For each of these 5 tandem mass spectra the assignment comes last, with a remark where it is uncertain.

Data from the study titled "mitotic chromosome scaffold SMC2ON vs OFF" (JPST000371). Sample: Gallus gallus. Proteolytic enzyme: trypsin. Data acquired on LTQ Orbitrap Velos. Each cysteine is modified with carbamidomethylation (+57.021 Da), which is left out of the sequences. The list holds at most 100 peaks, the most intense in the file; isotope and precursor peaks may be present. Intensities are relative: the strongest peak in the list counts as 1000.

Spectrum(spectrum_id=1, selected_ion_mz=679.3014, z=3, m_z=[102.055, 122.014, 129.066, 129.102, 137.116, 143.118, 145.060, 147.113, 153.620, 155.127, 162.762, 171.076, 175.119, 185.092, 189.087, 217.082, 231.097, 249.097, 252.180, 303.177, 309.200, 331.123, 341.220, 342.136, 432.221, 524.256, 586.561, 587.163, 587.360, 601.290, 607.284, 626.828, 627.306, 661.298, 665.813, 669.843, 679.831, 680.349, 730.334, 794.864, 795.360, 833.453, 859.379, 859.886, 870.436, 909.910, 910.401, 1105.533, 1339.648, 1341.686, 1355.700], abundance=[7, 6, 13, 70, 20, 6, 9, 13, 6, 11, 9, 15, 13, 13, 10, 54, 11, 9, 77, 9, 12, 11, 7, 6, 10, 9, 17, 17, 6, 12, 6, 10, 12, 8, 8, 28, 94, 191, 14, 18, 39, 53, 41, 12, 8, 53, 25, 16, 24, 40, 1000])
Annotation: 175.119 y1+ +R, 303.177 y2+ +Q, 432.221 y3+ +E, 601.290 y9++, 665.813 y10++ +E, 730.334 y11++ +E, 794.864 y12++ +E, 859.379 y13++ +E, 909.910 y14++ +T, 217.082 b2+ +TD, 189.087 a2+, 102.055 imm(E), 795.360 y12++ M+1, 859.886 y13++ M+1
Assignment: TDTEEEEEQQQQKEQR at M+1 - 90%
PTMs: none; Explained intensity: 14%; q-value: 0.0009; Protein: Transcription factor 20 (TCF20, A0A8V0Y6B2); Protein's organism: Gallus gallus

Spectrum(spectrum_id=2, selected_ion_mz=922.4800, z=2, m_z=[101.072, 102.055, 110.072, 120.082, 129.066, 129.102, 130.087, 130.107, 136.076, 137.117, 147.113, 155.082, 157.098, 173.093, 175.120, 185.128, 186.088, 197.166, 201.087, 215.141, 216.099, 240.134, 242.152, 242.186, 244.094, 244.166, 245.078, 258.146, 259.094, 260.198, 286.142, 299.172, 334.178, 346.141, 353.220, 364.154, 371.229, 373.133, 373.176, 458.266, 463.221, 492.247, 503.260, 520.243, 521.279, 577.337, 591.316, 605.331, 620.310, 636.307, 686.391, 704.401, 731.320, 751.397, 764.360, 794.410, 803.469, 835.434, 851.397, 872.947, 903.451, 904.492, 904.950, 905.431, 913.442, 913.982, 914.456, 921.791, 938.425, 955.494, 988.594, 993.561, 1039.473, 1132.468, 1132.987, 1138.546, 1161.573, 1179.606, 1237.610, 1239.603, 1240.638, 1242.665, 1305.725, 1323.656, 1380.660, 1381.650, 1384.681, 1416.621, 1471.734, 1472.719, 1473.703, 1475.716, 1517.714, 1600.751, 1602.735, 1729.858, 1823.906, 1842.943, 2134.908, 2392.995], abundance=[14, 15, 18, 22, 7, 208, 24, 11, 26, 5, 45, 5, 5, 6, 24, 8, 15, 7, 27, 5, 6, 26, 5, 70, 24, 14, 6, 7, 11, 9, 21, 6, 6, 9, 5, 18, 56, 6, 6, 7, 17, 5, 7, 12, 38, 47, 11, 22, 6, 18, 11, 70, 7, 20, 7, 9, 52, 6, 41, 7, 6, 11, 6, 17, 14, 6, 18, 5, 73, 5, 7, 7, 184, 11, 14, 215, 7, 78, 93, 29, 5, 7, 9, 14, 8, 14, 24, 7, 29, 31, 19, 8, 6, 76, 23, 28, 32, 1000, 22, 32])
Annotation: 147.113 y1+ +K, 260.198 y2+ +I, 521.279 y4+ +CT, 636.307 y5+ +D, 764.360 y6+ +Q, 851.397 y7+ +S, 938.425 y8+ +S, 1039.473 y9+ +T, 520.243 y9++, 1138.546 y10+ +V, 1237.610 y11+ +V, 1384.681 y12+ +F, 1471.734 y13+ +S, 1600.751 y14+ +E, 242.186 b2+ +LK, 371.229 b3+ +E, 458.266 b4+ +S, 605.331 b5+ +F, 704.401 b6+ +V, 803.469 b7+ +V, 129.102 y1-H2O+, 130.087 y1-NH3+, 503.260 y4-H2O+, 353.220 b3-H2O+, 686.391 b6-H2O+, 577.337 a5+, 334.178 int(SFV), 346.141 int(ESF-H2O), 364.154 int(ESF), 463.221 int(ESFV), 492.247 int(KESF), 101.072 imm(Q), 102.055 imm(E), 120.082 imm(F), 130.107 y1-H2O+ M+1
Assignment: LKESFVVTSSQDCTIK at M+2 - 90%
PTMs: only the fixed ones; Explained intensity: 46%; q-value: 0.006

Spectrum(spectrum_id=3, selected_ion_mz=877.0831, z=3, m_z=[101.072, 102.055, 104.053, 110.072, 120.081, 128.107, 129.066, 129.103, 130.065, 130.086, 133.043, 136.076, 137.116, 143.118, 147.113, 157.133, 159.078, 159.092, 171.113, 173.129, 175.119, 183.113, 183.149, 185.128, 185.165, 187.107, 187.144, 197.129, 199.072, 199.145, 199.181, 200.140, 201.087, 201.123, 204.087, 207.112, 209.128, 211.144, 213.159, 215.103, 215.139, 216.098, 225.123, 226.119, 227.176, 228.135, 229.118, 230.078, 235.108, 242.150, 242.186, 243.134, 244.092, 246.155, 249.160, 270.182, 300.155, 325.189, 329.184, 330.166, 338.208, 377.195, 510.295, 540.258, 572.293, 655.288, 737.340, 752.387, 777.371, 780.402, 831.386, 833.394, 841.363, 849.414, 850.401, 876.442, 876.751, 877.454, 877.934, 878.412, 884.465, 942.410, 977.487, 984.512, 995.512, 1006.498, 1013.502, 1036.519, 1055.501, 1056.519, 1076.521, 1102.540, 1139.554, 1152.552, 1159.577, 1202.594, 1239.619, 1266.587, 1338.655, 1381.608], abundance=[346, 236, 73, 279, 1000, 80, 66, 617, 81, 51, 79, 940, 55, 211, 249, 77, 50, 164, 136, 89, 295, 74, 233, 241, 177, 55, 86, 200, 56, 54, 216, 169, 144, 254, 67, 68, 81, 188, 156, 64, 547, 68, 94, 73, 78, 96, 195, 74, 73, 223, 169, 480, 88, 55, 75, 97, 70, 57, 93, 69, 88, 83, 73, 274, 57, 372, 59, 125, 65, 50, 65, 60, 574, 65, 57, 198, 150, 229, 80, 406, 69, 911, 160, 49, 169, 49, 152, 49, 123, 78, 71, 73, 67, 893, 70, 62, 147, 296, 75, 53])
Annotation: 175.119 y1+ +R, 246.155 y2+ +A, 377.195 y3+ +M, 540.258 y4+ +Y, 655.288 y5+ +D, 841.363 y6+ +W, 942.410 y7+ +T, 1055.501 y8+ +L, 1152.552 y9+ +P, 1266.587 y10+ +N, 1381.608 y11+ +D, 243.134 b2+ +EI, 572.293 b5+ +LES, 884.465 b8+ +LQA, 1013.502 b9+ +E, 225.123 b2-H2O+, 338.208 b3-H2O+, 995.512 b9-H2O+, 102.055 a1+, 215.139 a2+, 876.751 parent+++, 173.129 int(SL-CO), 183.113 int(SL-H2O), 183.149 int(PL-CO), 199.181 int(IL-CO), 201.087 int(AE), 201.123 int(SL), 207.112 int(YA-CO), 211.144 int(PL), 227.176 int(IL), 230.078 int(DN), 235.108 int(YA), 242.150 int(LQ), 330.166 int(LES), 101.072 imm(Q), 104.053 imm(M), 136.076 imm(Y), 159.092 imm(W)
Assignment: EILESLQAEYADNPLTWDYMAR at M+1 - 99%
PTMs: none; Explained intensity: 54%; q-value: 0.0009

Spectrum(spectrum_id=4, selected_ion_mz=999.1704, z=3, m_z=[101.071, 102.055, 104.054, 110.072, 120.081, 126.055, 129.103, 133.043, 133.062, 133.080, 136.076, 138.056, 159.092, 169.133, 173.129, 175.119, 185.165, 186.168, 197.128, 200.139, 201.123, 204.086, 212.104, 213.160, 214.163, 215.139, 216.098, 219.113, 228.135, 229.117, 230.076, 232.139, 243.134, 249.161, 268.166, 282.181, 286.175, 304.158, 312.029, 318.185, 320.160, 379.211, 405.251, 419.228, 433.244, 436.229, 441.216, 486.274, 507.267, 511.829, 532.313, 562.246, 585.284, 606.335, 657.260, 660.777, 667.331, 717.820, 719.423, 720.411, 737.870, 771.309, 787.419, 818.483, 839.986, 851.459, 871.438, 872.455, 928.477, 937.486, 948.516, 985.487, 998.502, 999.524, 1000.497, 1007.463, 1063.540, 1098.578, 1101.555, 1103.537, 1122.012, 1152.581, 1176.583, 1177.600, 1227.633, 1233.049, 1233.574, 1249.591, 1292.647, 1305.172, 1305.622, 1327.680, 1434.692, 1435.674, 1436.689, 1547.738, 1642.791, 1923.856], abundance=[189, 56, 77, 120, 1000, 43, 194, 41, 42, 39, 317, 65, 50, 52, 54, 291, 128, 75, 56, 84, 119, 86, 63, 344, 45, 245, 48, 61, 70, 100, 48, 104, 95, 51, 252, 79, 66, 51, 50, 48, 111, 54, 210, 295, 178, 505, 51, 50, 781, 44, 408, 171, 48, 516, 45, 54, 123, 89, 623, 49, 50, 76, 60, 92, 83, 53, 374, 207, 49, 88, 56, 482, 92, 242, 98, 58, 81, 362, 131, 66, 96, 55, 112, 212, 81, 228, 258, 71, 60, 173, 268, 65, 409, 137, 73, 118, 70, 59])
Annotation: 175.119 y1+ +R, 304.158 y2+ +E, 562.246 y4+ +EE, 871.438 y7+ +PLV, 436.229 y7++, 985.487 y8+ +N, 1098.578 y9+ +L, 1327.680 y11+ +TQ, 213.160 b2+ +VL, 185.165 a2+, 998.502 parent+++, 268.166 int(LAT-H2O), 286.175 int(LAT), 101.071 imm(Q), 102.055 imm(E), 104.054 imm(M), 120.081 imm(F), 214.163 b2+ M+1
Assignment: VLMSDGVNTLSSFMLATQLNPLVEEER at M+2 - 80%; VLMSDGVN[Deamidated]TLSSFMLATQLNPLVEEER at M+1 - 10%
A deamidated peptide is hard to tell from a heavier isotope of the unmodified one.
Protein: Replication protein A 70 kDa DNA-binding subunit (RPA1, Q5ZJJ2); Protein's organism: Gallus gallus

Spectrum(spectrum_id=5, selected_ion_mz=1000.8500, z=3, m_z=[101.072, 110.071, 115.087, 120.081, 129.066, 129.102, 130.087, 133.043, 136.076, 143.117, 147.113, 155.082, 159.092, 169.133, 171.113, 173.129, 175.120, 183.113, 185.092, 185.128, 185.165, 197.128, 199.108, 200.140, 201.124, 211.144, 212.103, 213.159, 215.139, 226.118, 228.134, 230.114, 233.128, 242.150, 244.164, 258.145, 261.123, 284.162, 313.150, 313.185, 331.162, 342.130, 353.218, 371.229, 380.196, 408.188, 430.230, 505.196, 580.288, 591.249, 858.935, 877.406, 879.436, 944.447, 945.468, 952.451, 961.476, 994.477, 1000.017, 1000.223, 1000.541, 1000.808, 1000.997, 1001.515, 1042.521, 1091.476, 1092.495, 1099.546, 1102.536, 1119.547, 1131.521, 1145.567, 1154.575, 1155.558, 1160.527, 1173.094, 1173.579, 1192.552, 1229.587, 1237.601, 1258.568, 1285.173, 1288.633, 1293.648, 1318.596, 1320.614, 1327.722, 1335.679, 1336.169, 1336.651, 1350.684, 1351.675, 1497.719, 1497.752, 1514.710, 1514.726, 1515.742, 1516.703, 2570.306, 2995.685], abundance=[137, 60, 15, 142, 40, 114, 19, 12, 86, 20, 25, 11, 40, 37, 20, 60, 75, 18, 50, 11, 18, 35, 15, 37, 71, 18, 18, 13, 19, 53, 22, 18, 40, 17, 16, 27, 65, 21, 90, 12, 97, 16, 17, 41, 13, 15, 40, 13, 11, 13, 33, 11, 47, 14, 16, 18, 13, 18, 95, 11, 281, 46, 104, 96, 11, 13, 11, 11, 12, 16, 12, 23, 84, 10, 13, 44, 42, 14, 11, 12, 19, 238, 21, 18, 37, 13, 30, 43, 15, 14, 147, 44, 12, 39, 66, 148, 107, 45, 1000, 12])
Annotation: 175.120 y1+ +R, 1042.521 y19++, 1285.173 y23++, 331.162 b3+ +TTQ, 430.230 b4+ +V, 1335.679 b12+, 185.092 b2-H2O+, 313.150 b3-H2O+, 101.072 imm(Q), 120.081 imm(F), 136.076 imm(Y)
Assignment: TTQVPQFLYEAGYTSSNGIIGITEPRR at M+2 - 45%; TTQVPQFLYEAGYTSSN[Deamidated]GIIGITEPRR at M+1 - 15%
A deamidated peptide is hard to tell from a heavier isotope of the unmodified one.